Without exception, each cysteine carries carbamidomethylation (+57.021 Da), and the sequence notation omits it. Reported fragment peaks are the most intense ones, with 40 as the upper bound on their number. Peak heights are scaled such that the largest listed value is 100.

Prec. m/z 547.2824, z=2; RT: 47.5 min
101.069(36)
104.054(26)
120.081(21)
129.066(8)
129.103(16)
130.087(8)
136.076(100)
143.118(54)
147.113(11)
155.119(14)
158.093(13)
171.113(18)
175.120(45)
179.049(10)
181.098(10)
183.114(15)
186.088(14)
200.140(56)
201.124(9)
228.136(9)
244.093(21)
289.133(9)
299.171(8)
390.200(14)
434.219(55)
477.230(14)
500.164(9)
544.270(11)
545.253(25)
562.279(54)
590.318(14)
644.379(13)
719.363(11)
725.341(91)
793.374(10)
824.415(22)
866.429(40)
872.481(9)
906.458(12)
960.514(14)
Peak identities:
147.113	y1
390.200	y4
477.230	y5
590.318	y6
719.363	y7
866.429	y8
228.136	b2
129.103	y1-18
130.087	y1-17
200.140	a2
244.093	int(GGE)
120.081	immonium F
Matches:
* NIFELSGGEK (99%)
PTMs: none
Elemental formula: C48H76N12O17
Error: +4.7 ppm
Matched intensity: 25%
Backbone bonds with an ion: 6 of 9
Precursor neutral mass: 1092.550 Da

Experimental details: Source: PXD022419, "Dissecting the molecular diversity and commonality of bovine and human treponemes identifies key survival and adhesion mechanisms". Sample conditions: organism: Treponema sp. T19; material: cell pellet. The proteins underwent trypsin digestion. Acquisition was done on Q Exactive.